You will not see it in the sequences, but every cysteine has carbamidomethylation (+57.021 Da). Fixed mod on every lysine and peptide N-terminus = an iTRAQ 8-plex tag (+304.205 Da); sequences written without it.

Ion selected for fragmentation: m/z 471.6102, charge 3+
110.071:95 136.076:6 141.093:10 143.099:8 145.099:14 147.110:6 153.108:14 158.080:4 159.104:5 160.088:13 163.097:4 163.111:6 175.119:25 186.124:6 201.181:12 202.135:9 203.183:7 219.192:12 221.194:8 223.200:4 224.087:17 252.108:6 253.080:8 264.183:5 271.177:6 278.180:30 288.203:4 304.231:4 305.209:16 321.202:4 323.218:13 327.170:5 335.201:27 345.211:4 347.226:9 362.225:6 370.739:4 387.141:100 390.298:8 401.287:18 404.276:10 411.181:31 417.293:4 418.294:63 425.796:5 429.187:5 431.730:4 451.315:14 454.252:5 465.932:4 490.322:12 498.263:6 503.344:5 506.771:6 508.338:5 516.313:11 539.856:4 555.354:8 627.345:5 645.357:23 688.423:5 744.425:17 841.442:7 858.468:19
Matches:
* LHNVEDIIR [0.99]
Error: -0.2 ppm
Intensity explained: 46%
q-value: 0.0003
Protein's organism: Penaeus vannamei
Precursor neutral mass: 1411.809 Da
Marked peaks: H immonium 110.071 | b1 418.294 | b2++ 278.180 | b3++ 335.201 | y1 175.119 | y5 645.357 | y7 858.468 | y3 401.287 | y6 744.425 | y4 516.313 | a1 390.298 | b2 555.354 | y7-NH3 841.442 | y2-NH3 271.177 | b6++ 506.771 | y8++ 498.263 | internal HN 252.108 | y5-H2O 627.345 | y2 288.203 | parent-NH3+++ 465.932

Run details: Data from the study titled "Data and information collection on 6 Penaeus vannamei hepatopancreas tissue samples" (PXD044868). Sample from Penaeus vannamei. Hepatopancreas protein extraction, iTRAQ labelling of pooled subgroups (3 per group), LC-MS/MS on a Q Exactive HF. Conditions of this sample: material: hepatopancreas; treatment: white spot syndrome virus infection; time: 12 h post infection. Protein digestion was performed with trypsin. Which instrument? Q Exactive HF.